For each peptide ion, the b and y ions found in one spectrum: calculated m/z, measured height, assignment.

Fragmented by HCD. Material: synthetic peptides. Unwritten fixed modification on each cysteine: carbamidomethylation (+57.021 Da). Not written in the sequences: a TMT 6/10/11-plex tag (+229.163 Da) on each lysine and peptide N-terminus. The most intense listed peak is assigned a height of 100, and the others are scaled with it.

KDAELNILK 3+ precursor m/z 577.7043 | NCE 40
294.218 4 b_1(2+)
351.731 83 b_2(2+)
376.276 52 y_1
387.250 17 b_3(2+)
451.771 86 b_4(2+)
489.360 62 y_2
508.313 35 b_5(2+)
565.335 100 b_6(2+)
587.428 4 b_1
602.444 18 y_3
621.877 16 b_7(2+)
678.419 3 b_8(2+)
702.455 7 b_2
716.487 17 y_4
773.492 4 b_3
829.571 7 y_5
902.535 10 b_4
958.613 2 y_6
1015.619 3 b_5
1029.651 5 y_7
1129.662 8 b_6
1144.677 1 y_8
1242.746 2 b_7

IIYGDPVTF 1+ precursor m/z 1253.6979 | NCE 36
166.086 1 y_1
267.134 6 y_2
343.254 100 b_1
456.338 65 b_2
463.255 3 y_4
619.402 24 b_3
676.423 16 b_4
791.450 93 b_5
888.503 6 b_6
987.571 5 b_7
1088.619 1 b_8

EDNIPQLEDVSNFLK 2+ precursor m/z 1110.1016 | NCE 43
359.213 22 b_1
376.276 37 y_1
474.240 100 b_2
489.360 16 y_2
588.283 96 b_3
636.428 8 y_3
701.367 23 b_4
750.471 5 y_4
798.419 2 b_5
837.503 7 y_5
926.478 4 b_6
936.572 4 y_6
1039.562 1 b_7
1051.599 2 y_7
1180.641 1 y_8
1283.632 2 b_9
1518.837 2 y_11

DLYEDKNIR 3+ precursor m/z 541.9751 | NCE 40
175.119 100 y_1
288.203 9 y_2
345.197 65 b_1
380.256 79 y_4(2+)
402.246 7 y_3
437.769 17 y_5(2+)
458.281 57 b_2
502.290 4 y_6(2+)
583.822 12 y_7(2+)
611.840 35 b_6(2+)
621.345 40 b_3
640.364 41 y_8(2+)
668.861 61 b_7(2+)
725.403 28 b_8(2+)
750.387 21 b_4
759.504 4 y_4
865.414 55 b_5
874.531 3 y_5
1003.573 5 y_6
1166.637 5 y_7

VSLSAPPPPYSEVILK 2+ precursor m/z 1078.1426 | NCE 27
329.239 9 b_1
376.276 11 y_1
416.271 6 b_2
489.360 8 y_2
529.355 10 b_3
602.444 5 y_3
616.387 22 b_4
637.882 8 y_9(2+)
686.408 8 y_10(2+)
687.424 100 b_5
701.512 3 y_4
734.934 58 y_11(2+)
784.477 11 b_6
881.529 1 b_7
917.587 1 y_6
1177.703 1 y_8
1274.756 5 y_9
1371.808 8 y_10
1468.861 32 y_11
1539.898 2 y_12
1626.930 2 y_13

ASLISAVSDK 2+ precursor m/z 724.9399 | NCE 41
301.207 49 b_1
376.276 83 y_1
388.239 100 b_2
491.303 13 y_2
501.323 87 b_3
578.335 34 y_3
614.407 43 b_4
677.403 15 y_4
701.440 45 b_5
748.440 13 y_5
772.477 26 b_6
835.472 24 y_6
871.545 11 b_7
948.556 8 y_7
958.577 3 b_8
1061.640 3 y_8
1073.604 6 b_9
1148.672 5 y_9

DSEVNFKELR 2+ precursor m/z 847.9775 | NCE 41
175.119 66 y_1
288.203 80 y_2
345.197 74 b_1
417.246 11 y_3
432.229 31 b_2
461.290 3 y_5(2+)
518.311 3 y_6(2+)
561.272 100 b_3
567.845 9 y_7(2+)
639.858 17 b_7(2+)
660.340 42 b_4
675.883 32 y_9(2+)
704.380 30 b_8(2+)
760.922 12 b_9(2+)
774.383 56 b_5
774.503 11 y_4
921.452 22 b_6
1035.615 27 y_6
1134.683 31 y_7
1263.726 12 y_8
1278.709 8 b_7
1350.758 75 y_9
1407.752 7 b_8

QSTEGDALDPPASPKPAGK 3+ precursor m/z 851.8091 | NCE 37
358.229 12 b_1
376.276 6 y_1
433.297 5 y_2
445.261 6 b_2
479.826 1 y_5(2+)
504.334 3 y_3
528.352 23 y_6(2+)
546.308 5 b_3
571.869 14 y_7(2+)
601.387 32 y_4
607.387 4 y_8(2+)
655.913 22 y_9(2+)
675.351 11 b_4
704.440 100 y_10(2+)
732.373 4 b_5
847.399 29 b_6
918.437 13 b_7
958.645 3 y_5
977.020 2 b_15(2+)
1031.521 7 b_8
1055.698 14 y_6
1142.730 5 y_7
1146.548 64 b_9
1213.767 3 y_8
1310.820 4 y_9
1407.872 5 y_10

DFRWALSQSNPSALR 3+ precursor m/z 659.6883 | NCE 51
175.119 100 y_1
272.166 8 y_5(2+)
288.203 9 y_2
324.687 22 b_3(2+)
345.197 68 b_1
359.240 8 y_3
417.727 4 b_4(2+)
446.272 9 y_4
453.245 10 b_5(2+)
492.266 18 b_2
509.787 8 b_6(2+)
543.325 24 y_5
553.303 7 b_7(2+)
617.333 8 b_8(2+)
648.367 4 b_3
657.368 6 y_6
660.849 3 b_9(2+)
717.870 5 b_10(2+)
743.400 2 y_13(2+)
744.400 6 y_7
834.446 2 b_4
872.458 2 y_8
905.483 2 b_5
959.490 5 y_9
1072.575 2 y_10
1143.612 2 y_11

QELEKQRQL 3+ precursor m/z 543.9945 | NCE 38
358.229 1 b_1
451.293 2 y_5(2+)
487.271 5 b_2
543.832 7 b_5(2+)
544.320 100 y_4
572.356 3 y_7(2+)
600.355 1 b_3
607.861 3 b_6(2+)
636.877 1 y_8(2+)
729.398 2 b_4

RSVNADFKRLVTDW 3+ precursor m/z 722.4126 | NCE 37
205.097 14 y_1
320.124 8 y_2
343.711 4 b_4(2+)
386.271 16 b_1
421.172 2 y_3
436.743 22 b_6(2+)
572.372 2 b_3
573.845 2 y_7(2+)
647.379 100 y_8(2+)
686.415 4 b_4
688.906 6 b_8(2+)
740.411 6 y_10(2+)
757.452 4 b_5
789.425 4 y_6
797.433 6 y_11(2+)
846.967 4 y_12(2+)
872.479 66 b_6
890.483 10 y_13(2+)
981.070 2 b_13(2+)

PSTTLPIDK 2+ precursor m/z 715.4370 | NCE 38
376.276 85 y_1
414.255 12 b_2
491.303 17 y_2
515.303 17 b_3
604.387 3 y_3
616.350 43 b_4
701.440 100 y_4
729.434 47 b_5
814.524 12 y_5
826.487 3 b_6
915.571 7 y_6
939.571 3 b_7
1016.619 4 y_7
1054.598 17 b_8
1103.651 3 y_8

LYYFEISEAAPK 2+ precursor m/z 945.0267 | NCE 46
343.254 100 b_1
376.276 36 y_1
473.328 66 y_2
506.318 69 b_2
544.366 6 y_3
615.403 4 y_4
669.381 40 b_3
816.449 20 b_4
831.477 2 y_6
945.492 23 b_5
1058.576 4 b_6
1145.608 4 b_7